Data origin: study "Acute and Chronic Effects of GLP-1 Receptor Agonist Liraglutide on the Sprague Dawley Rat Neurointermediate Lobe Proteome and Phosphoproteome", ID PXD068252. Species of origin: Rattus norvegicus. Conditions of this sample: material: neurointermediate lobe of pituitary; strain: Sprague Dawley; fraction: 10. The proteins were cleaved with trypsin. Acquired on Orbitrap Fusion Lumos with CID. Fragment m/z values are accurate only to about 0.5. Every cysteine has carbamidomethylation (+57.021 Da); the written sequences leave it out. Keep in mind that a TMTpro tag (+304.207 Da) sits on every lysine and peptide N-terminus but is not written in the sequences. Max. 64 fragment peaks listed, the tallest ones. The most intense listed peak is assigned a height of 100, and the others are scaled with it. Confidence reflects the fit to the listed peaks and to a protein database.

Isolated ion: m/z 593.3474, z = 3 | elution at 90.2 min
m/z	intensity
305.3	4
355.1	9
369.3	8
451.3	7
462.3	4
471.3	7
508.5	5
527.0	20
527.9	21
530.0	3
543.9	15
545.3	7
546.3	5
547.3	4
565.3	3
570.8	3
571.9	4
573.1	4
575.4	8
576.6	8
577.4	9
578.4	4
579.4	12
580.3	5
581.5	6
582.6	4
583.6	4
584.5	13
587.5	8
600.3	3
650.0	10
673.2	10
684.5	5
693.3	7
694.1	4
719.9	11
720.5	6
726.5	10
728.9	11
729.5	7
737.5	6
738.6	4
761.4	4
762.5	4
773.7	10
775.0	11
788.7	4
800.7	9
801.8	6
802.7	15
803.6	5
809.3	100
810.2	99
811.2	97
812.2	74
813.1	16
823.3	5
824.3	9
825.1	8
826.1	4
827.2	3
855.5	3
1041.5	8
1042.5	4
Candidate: KWEFVSAFR (high, 90%)
Modified residues: only the fixed ones | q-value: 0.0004 | Observed mass: 1777.020 Da | Order not fixed by the main ion series: S6-A7
Peak assignments:
579.4	y5
726.5	y6
855.5	y7
1041.5	y8
737.5	b1
527.0	b3++
650.0	b5++
728.9	b7++
802.7	b8++
305.3	y2-NH3
580.3	y5 isotope
1042.5	y8 isotope